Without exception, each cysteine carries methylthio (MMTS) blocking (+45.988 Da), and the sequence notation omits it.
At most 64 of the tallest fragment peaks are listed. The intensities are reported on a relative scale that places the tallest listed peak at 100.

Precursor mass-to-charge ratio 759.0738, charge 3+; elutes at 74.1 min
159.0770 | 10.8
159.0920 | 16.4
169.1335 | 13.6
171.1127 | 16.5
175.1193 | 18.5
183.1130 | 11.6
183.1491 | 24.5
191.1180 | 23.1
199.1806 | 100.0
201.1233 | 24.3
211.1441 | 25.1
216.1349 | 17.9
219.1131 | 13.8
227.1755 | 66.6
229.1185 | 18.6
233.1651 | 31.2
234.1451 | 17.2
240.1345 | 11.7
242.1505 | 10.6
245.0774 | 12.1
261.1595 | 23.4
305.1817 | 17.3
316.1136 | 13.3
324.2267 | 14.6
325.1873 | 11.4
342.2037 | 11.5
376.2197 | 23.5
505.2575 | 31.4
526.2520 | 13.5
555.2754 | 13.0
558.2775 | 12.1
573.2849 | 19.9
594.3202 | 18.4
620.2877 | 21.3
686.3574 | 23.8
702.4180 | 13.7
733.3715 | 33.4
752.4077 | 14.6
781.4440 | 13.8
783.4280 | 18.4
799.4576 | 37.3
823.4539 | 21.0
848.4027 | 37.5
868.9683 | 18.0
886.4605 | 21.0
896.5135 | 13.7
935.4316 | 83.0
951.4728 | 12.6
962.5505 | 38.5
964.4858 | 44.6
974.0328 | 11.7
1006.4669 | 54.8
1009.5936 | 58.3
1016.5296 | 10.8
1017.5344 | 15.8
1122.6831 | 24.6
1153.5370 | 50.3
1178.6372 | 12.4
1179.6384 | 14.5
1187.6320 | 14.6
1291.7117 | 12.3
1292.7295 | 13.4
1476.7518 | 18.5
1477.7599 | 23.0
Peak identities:
ion	m/z
y2	234.1451
y3	305.1817
y4	376.2197
y5	505.2575
y6	620.2877
y7	733.3715
y8	848.4027
y9	935.4316
y10	1006.4669
y11	1153.5370
y14	1476.7518
b2	227.1755
b3	342.2037
b5	558.2775
b7	799.4576
b8	896.5135
b9	1009.5936
b10	1122.6831
y2-H2O	216.1349
b7-H2O	781.4440
a2	199.1806
AS internal	159.0770
LP-CO internal	183.1491
FA-CO internal	191.1180
LD-CO internal	201.1233
LP internal	211.1441
FA internal	219.1131
LD internal	229.1185
IF-CO internal	233.1651
DE internal	245.0774
IF internal	261.1595
DEA internal	316.1136
LPL internal	324.2267
y14 M+1	1477.7599
Call: ILDESKLPLIFASDLDEAASK, probability 99%
Precursor mass error: +0.0 ppm | Bonds covered: 16 of 20 | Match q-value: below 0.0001 | Species: Diaphorina citri

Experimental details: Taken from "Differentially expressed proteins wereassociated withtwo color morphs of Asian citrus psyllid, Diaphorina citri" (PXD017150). The sample was prepared from Diaphorina citri. The protease here was trypsin. The instrument used was Q Exactive.